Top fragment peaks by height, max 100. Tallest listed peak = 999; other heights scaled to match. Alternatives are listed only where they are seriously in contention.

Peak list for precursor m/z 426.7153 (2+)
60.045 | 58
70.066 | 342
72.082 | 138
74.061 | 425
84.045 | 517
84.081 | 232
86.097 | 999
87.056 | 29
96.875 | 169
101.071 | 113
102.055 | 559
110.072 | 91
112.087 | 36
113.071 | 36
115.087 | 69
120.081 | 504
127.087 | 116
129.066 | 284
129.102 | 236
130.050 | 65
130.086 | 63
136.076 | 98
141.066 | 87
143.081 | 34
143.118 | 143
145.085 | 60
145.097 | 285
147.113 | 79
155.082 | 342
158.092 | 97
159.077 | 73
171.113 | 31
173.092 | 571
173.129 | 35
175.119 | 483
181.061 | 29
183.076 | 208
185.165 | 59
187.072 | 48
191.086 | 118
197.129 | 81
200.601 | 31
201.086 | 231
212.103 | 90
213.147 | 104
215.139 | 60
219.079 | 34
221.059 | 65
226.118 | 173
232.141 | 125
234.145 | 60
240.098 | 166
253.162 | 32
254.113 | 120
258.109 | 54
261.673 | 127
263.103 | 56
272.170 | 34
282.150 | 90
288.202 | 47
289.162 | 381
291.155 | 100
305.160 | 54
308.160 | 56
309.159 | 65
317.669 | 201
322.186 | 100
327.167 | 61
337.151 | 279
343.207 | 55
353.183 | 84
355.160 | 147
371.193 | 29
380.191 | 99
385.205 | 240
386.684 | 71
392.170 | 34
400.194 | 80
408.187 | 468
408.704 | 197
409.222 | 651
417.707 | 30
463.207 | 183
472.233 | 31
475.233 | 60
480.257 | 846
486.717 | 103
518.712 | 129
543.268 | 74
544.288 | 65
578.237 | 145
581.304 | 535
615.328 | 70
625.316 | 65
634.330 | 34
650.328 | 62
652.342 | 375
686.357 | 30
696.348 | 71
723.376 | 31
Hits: {"EAATASFR": "99%"}
Mods: none
Matched intensity: 44%
Backbone bonds with an ion: 7 of 7
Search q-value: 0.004
Assigned peaks: 60.045: immonium S, 74.061: immonium T, 84.045: immonium E-H2O, 102.055: a1, 112.087: immonium R-NH3, 120.081: immonium F, 158.092: y1-NH3, 173.092: a2, 175.119: y1, 183.076: b2-H2O, 201.086: b2, 254.113: b3-H2O, 282.150: y5-H2O^2+, 291.155: y5^2+, 305.160: y2-NH3, 317.669: y6-H2O^2+, 322.186: y2, 353.183: y7-H2O^2+, 355.160: b4-H2O, 409.222: y3, 417.707: parent-H2O^2+, 480.257: y4, 581.304: y5, 634.330: y6-H2O, 652.342: y6, 723.376: y7

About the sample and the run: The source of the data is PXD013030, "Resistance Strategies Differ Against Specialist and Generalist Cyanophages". Sample conditions: organism: Synechococcus; treatment: cyanophage infection. Digestion protease: trypsin. The measurements used Q Exactive as the mass spectrometer and HCD for fragmentation.